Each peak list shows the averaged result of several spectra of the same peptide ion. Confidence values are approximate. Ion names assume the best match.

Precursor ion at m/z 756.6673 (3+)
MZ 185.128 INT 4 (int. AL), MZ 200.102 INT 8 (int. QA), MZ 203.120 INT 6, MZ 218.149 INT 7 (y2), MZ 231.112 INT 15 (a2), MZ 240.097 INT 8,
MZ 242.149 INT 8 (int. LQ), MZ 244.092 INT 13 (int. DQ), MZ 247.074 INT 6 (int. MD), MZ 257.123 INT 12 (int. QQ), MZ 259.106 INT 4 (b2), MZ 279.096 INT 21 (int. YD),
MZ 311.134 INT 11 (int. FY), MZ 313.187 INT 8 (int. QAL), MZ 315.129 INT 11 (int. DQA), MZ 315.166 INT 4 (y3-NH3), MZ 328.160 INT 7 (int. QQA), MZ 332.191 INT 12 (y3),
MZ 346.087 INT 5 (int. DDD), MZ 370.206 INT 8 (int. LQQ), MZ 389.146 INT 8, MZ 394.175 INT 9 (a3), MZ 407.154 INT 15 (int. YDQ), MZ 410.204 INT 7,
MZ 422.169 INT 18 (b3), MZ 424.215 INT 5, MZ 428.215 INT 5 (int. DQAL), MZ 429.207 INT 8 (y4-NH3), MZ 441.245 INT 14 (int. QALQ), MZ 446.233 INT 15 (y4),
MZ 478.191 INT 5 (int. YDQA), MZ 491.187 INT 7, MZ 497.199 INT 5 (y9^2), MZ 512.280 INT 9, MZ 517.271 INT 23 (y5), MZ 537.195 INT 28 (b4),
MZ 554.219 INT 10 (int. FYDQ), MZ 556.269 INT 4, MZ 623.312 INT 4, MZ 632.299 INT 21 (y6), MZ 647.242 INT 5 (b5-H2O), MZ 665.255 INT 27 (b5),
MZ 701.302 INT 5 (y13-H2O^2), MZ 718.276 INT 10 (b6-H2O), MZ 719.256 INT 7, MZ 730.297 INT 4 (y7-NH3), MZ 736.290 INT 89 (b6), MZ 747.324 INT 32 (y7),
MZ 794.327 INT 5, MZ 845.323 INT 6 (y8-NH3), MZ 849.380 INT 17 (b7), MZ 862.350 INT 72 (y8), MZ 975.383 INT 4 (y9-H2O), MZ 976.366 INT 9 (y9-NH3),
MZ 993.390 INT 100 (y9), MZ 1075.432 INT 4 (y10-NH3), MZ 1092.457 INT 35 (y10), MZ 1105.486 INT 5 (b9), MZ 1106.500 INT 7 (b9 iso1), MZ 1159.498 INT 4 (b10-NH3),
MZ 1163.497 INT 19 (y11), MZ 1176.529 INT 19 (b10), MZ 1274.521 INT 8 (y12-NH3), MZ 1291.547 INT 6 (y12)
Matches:
- Q(pyro)FYDQALQQAVMDDDANNAK 0.99
Modifications: cyclisation to pyroglutamate on Q1; Molecular formula: C96H142N26O36S; Calculated mass: 2266.9801 Da; Matched intensity: 92%; Backbone bonds with an ion: 17 of 19; Protein match: CD81 antigen (Cd81, P35762); Protein's organism: Mus musculus

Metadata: Species of origin: Mus musculus. The peptide ions were fragmented by HCD.